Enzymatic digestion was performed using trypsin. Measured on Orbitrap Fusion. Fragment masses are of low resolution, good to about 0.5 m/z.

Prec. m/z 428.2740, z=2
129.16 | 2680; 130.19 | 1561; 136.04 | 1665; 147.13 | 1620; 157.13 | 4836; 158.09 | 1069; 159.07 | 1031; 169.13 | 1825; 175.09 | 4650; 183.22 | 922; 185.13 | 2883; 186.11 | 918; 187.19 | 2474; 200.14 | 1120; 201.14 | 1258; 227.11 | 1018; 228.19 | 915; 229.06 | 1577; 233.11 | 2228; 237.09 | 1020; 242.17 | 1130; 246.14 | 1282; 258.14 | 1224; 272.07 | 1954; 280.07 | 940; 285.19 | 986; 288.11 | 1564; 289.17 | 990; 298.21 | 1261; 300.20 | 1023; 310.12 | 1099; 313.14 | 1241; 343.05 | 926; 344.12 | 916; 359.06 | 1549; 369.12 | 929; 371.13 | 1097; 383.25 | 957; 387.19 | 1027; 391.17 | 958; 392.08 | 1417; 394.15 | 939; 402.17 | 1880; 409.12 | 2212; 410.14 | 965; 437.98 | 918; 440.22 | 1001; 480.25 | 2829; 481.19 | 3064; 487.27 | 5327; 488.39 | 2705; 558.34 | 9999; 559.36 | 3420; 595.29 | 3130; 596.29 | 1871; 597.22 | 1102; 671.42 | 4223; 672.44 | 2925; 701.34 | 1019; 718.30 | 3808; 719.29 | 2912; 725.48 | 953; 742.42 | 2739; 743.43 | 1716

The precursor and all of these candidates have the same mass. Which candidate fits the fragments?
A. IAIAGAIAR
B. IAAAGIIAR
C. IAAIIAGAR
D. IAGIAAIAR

A, that is, IAIAGAIAR. b and y ion matches: 11 for A, 8 for B, 9 for C and 7 for D.

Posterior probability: 99%
Labelled peaks: 157.13 a2; 175.09 y1; 185.13 b2; 246.14 y2; 298.21 b3; 487.27 y5; 558.34 y6; 559.36 y6 iso1; 671.42 y7; 742.42 y8; 743.43 y8 iso1